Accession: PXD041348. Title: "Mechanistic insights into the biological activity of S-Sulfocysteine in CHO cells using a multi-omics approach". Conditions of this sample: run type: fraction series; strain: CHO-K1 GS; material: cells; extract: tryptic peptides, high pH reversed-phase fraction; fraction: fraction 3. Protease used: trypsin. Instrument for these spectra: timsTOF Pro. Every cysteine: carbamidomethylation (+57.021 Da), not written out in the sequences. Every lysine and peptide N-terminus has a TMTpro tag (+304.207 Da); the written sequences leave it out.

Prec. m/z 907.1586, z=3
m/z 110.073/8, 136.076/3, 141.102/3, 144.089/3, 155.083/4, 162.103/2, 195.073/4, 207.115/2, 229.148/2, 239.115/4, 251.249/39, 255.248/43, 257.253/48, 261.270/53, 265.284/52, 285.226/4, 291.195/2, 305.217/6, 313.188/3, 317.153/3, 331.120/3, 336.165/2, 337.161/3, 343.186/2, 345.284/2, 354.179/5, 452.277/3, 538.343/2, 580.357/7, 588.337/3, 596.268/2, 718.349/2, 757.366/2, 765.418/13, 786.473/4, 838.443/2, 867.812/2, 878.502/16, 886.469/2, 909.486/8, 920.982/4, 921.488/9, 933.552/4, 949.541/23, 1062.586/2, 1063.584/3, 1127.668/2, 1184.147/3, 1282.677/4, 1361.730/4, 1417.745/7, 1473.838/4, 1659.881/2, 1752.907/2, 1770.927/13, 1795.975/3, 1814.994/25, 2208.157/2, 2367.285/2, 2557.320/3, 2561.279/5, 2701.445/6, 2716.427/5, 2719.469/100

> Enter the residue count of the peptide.
It contains 20 residues.

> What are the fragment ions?
354.179	y3
786.473	y4
933.552	y5
1062.586	y6
588.337	y7^2+
1361.730	y9
1770.927	y14
921.488	y15^2+
452.277	b1
765.418	b4
878.502	b5
949.541	b6
239.115	y2-H2O
336.165	y3-H2O
1752.907	y14-H2O
2719.469	p
110.073	immonium H
1063.584	y6 iso1

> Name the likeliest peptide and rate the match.
  FQQGIAPSGPAGELEFKPHT | confident, 99%

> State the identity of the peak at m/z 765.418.
At m/z 765.418: b4, corresponding to the first 4 residues (FQQG), charge 1+.

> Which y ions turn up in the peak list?
y3, y4, y5, y6, y7, y9, y14 and y15.